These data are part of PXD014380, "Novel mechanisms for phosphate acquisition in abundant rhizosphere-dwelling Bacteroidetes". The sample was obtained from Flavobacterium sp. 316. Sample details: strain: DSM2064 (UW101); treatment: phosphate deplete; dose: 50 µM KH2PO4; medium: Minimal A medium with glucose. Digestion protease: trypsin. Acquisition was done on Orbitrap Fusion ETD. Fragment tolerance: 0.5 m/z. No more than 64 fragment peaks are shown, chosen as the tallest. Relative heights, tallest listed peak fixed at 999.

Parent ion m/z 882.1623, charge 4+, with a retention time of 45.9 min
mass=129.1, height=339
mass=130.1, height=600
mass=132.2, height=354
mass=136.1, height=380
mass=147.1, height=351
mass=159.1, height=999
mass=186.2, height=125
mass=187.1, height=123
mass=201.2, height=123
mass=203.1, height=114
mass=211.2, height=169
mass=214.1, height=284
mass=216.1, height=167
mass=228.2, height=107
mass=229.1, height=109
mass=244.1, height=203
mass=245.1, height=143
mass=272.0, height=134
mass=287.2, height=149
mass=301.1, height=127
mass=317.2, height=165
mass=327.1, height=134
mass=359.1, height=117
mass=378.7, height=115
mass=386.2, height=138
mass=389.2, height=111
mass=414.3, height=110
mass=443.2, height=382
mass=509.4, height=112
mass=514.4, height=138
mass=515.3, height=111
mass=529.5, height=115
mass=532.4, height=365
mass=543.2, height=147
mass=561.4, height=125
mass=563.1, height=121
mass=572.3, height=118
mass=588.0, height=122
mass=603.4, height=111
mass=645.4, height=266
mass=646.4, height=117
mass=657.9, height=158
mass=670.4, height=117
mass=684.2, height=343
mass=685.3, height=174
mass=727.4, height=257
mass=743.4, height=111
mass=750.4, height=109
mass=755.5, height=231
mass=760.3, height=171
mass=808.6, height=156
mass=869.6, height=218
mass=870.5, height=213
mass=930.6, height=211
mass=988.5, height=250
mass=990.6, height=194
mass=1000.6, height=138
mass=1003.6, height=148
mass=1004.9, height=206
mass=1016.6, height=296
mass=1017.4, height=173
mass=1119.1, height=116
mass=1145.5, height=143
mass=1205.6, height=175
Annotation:
- y1+ +K, 147.1
- y3+ +AV, 317.2
- y5+ +TN, 532.4
- y6+ +I, 645.4
- y10+, 1003.6
- y12+ +SD, 1205.6
- y12++, 603.4
- b4+, 443.2
- b5+ +Q(+0.98), 572.3
- b7++ +LA, 378.7
- b9++ +NF, 509.4
- b10+ +K, 1145.5
- y1-H2O+, 129.1
- y1-NH3+, 130.1
- y2-H2O+, 228.2
- y2-NH3+, 229.1
- y4-NH3+, 414.3
- y7-NH3+, 743.4
- y7+ or y15++, 760.3
- imm. Y, 136.1
- imm. W, 159.1
- y6+ M+1, 646.4
Putative peptide: NRGDQ(+0.98)LANFKQGNGDYGGIAGWSDDGADITNAVK
Estimated probability: 50%
Lower-ranked matches: N(+0.98)RGDQLANFKQGNGDYGGIAGWSDDGADITNAVK [25%]; NRGDQLAN(+0.98)FKQGNGDYGGIAGWSDDGADITNAVK [10%]; NRGDQLANFKQGN(+0.98)GDYGGIAGWSDDGADITNAVK [5%]
Same sequence; the site is what is uncertain.
From protein: Formylglycine-generating sulfatase enzyme (BB050_01059, A0AAC9D035) | Position in protein: 310-343 | Precursor neutral mass: 3524.620 Da